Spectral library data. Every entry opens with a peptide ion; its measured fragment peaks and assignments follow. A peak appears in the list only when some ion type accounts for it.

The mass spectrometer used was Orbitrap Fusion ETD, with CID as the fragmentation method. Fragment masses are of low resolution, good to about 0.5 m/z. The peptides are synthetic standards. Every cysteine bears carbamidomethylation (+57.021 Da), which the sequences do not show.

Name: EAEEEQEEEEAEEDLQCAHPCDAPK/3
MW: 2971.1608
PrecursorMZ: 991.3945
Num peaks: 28
441.2 57 b4-H2O
528.4 108 y9²⁺
570.3 122 b5-H2O
592.4 68 y10²⁺
687.3 175 y6
688.4 50 y6+i
698.2 55 b6-H2O
706.5 133 y12²⁺
771.0 204 y13²⁺
781.3 85 b13²⁺
824.4 48 y7
827.3 271 b7-H2O
835.6 284 y14²⁺
845.3 68 b7
871.0 506 y15²⁺
924.9 117 y23³⁺
926.5 76 y16-H2O²⁺
935.6 488 y16²⁺
956.3 83 b8-H2O
1000.1 123 y17²⁺
1055.6 168 y9 or y18-H2O²⁺
1064.6 906 y18²⁺
1129.2 999 y19²⁺
1193.2 822 y20²⁺
1257.7 771 y21²⁺
1322.3 484 y22²⁺
1329.7 60 b22²⁺
1386.8 156 y23²⁺
Certainty: confident, 99%